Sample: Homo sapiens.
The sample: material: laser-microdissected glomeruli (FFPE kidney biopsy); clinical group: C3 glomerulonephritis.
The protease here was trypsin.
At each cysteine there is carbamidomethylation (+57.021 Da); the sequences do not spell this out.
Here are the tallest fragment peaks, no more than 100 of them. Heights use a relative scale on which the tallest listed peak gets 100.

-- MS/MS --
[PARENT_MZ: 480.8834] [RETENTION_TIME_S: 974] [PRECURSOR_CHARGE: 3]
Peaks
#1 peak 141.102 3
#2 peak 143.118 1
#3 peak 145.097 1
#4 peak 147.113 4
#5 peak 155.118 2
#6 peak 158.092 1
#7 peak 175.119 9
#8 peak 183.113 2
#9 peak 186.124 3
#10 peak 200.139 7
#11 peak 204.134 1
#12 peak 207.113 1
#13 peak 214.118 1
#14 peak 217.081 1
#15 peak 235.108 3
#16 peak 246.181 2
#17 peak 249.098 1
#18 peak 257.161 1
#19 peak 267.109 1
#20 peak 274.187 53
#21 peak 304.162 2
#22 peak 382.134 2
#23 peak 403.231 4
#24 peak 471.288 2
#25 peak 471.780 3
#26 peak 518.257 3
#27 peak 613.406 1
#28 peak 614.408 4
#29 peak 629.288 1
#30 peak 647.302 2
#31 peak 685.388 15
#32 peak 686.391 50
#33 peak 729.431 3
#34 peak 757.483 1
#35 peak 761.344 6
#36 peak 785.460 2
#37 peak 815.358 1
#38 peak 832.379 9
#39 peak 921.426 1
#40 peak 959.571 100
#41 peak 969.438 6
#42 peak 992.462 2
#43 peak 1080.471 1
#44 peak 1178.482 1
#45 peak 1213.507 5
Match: NIDEHANEDVER (prob. 0.99)
Modified residues: none; Mass error: +0.5 ppm; Share of listed intensity explained: 18%; Order not shown by the fragments: N1-I2, D3-E4
Annotated peaks: 832.38 = y7, 175.12 = y1, 200.14 = a2, 761.34 = y6, 969.44 = y8, 1213.51 = y10, 403.23 = y3, 518.26 = y4, 304.16 = y2, 647.30 = y5, 815.36 = y7-NH3, 629.29 = y5-H2O, 1080.47 = y9-H2O, 158.09 = y1-NH3